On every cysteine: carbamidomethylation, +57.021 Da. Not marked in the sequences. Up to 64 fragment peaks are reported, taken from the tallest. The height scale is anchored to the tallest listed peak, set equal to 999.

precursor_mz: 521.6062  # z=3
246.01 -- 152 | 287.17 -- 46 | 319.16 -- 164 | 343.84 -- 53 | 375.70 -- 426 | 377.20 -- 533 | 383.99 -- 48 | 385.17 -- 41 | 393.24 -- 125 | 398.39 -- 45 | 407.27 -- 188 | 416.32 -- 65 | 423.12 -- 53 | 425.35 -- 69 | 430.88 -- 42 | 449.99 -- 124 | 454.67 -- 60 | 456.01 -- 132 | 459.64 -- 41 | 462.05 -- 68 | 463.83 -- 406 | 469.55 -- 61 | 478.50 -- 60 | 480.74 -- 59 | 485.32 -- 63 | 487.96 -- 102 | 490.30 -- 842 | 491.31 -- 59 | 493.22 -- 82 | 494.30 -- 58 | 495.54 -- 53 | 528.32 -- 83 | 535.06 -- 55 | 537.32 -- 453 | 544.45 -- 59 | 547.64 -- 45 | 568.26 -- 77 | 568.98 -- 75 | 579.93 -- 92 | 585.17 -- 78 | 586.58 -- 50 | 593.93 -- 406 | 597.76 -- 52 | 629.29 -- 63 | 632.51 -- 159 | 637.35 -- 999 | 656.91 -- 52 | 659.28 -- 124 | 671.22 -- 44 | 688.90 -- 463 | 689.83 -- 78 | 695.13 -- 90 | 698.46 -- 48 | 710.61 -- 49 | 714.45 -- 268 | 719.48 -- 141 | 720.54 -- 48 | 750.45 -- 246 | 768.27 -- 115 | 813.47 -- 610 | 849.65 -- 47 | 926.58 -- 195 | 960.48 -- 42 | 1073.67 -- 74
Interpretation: DALREEVLM[Oxidation]LMAR
Estimated confidence: 99%
PTMs: oxidation on M9
Error: +0.7 ppm
Bonds covered: 9 of 12
Neutral mass: 1561.797 Da
Residues whose order the peaks leave open: D1-A2, R4-E6
Explained peaks: y4(2+) or y2 at 246.01 | y5(2+) at 319.16 | y6(2+) at 375.70 | y3 at 377.20 | b7(2+) at 407.27 | y7(2+) at 425.35 | b8(2+) at 463.83 | y4 at 490.30 | y4 iso1 at 491.31 | b9-H2O(2+) at 528.32 | b9(2+) at 537.32 | b5-NH3 at 568.26 | b10(2+) at 593.93 | y10(2+) at 632.51 | y5 at 637.35 | b11(2+) at 659.28 | y11(2+) at 688.90 | b12(2+) at 695.13 | b6 at 714.45 | y6 at 750.45 | b7 at 813.47 | y7 at 849.65 | b8 at 926.58 | b9 at 1073.67

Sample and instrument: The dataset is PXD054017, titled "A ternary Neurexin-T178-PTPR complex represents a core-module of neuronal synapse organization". Organisms in this study: Mus musculus and Rattus norvegicus. Multi-epitope affinity purifications with many antibodies against synaptic proteins, using solubilized mouse brain membranes, were analysed by label-free MS to map trans-synaptic protein networks; IgG and target-knockout APs serve as negative controls. Knockdown of the tetraspanin T178B in cultured neurons tested its role in the Neurexin-T178-PTPR core module. Sample details: material: brain membrane fraction; treatment: affinity purification with anti-NRX1-3; method: Orbitrap Elite, CID top10. Enzyme: trypsin. Expect fragment mass errors of up to 0.5 m/z.